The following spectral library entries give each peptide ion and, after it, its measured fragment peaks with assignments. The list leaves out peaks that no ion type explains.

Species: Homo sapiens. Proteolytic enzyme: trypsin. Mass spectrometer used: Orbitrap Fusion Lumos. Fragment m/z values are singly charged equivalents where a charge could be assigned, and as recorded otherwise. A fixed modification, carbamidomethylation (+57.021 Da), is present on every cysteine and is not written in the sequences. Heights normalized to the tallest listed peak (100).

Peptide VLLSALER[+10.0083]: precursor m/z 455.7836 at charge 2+
698.409/100 (y6)
585.324/41 (y5)
185.165/37 (a2)
213.160/27 (b2)
811.493/17 (y7)
498.292/10 (y4)
185.128/9 (y1)
427.254/4 (y3)
314.168/2 (y2)
Certainty: 99%

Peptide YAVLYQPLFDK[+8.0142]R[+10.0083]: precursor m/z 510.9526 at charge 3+
793.468/100 (y6)
136.076/48 (imm(Y))
235.108/31 (b2)
207.113/27 (a2)
321.236/23 (y2)
1197.674/21 (y9)
904.501/20 (y7-NH3)
1084.588/18 (y8)
921.526/17 (y7)
1296.743/14 (y10)
292.129/11 (internal-YQ)
397.239/9 (y6++)
213.160/9 (internal-VL)
185.165/8 (internal-VL-CO)
542.799/8 (y8++)
452.263/6 (y7-H2O++)
249.160/6 (internal-LY-CO)
583.333/5 (y4)
284.197/5 (internal-AVL)
334.177/5 (b3)
684.395/5 (y11++)
120.081/4 (imm(F))
405.213/4 (internal-LYQ)
185.127/3 (y1)
277.155/3 (internal-LY)
447.259/3 (b4)
Certainty: 99%

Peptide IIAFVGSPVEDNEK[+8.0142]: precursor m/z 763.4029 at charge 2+
982.457/100 (y9)
1299.630/56 (y12)
1081.524/53 (y10)
838.403/32 (y7)
1228.592/28 (y11)
199.180/26 (a2)
298.212/22 (b3)
227.175/22 (b2)
925.436/14 (y8)
417.286/10 (a4)
431.265/9 (internal-IAFV)
445.280/9 (b4)
219.112/5 (internal-AF)
318.182/4 (internal-AFV)
120.081/3 (imm(F))
964.448/3 (y9-H2O)
332.196/3 (internal-IAF)
185.127/3 (internal-IA)
155.127/3 (y1)
642.281/2 (y5)
1063.513/2 (y10-H2O)
Certainty: 99%